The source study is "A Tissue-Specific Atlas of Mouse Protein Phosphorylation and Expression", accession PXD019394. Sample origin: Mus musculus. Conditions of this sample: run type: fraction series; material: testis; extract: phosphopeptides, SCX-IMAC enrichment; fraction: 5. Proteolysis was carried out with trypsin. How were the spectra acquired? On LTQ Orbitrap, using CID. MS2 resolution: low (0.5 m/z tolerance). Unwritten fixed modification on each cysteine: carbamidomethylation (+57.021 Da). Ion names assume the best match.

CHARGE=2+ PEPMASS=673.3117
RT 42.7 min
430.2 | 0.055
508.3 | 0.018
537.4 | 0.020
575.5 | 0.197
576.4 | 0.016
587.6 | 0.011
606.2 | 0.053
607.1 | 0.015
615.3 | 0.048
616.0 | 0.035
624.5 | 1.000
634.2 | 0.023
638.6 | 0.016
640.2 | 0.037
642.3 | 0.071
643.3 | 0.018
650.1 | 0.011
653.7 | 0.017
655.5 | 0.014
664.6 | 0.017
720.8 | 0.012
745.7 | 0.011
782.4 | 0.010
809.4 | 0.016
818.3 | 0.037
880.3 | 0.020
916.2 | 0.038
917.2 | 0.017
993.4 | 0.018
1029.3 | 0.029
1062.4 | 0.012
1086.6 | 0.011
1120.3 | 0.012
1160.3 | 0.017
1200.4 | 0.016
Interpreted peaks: 624.5: parent-H3PO4++, 642.3: y6, 430.2: y4, 606.2: b6-H3PO4, 916.2: b8, 818.3: b8-H3PO4, 1029.3: b9, 643.3: y6 iso1, 917.2: b8 iso1, 607.1: b6-H3PO4 iso1, 1062.4: y10-H3PO4, 782.4: y8-H3PO4
Assignment: KGS(ph)LAS(ph)PDLGLK
ID confidence: near certain
Theoretical neutral mass: 1344.6091 Da | Precursor mass error: -0.2 ppm | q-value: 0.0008 | Species: Mus musculus | Observed mass: 1344.609 Da | Residues whose order the peaks leave open: K1-S6, P7-D8, G10-K12